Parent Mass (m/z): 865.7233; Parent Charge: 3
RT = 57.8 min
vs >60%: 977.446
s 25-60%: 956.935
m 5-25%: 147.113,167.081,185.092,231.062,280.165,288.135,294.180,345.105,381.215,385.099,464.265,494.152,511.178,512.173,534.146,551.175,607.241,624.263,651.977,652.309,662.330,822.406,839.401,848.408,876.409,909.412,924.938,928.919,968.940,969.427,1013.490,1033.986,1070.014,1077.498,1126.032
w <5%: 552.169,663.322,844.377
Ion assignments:
y1 +K: 147.113
y2 +F: 294.180
y3 +S: 381.215
y7: 844.377
y15++: 928.919
y17++ +LP: 1033.986
y18++ +S: 1077.498
y19++ +P: 1126.032
b2 +DD: 231.062
b3 +N: 345.105
b11++: 663.322
b15++: 876.409
b17++ +AM: 977.446
b5-H2O: 511.178
b6-H2O: 624.263
b17-NH3++: 968.940
int. PS-H2O: 167.081
int. PS: 185.092
Best candidate: DDNPSLPPFE(+57.02)RPEAEAMC(+57.02)TSFK
Confidence: less likely
Also possible: DDNPSLPPFERPEAE(+57.02)AMC(+57.02)TSFK - less likely; DDNPSLPPFERPE(+57.02)AEAMC(+57.02)TSFK - less likely

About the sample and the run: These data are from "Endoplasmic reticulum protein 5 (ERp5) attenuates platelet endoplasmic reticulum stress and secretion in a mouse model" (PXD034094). organism=Mus musculus. The sample: genotype: wild type; material: platelet releasate; treatment: thrombin 0.5 U/ml; time: 5 min; sex: male. Cleavage enzyme: trypsin. The spectra come from Q Exactive HF, and fragmentation was by HCD.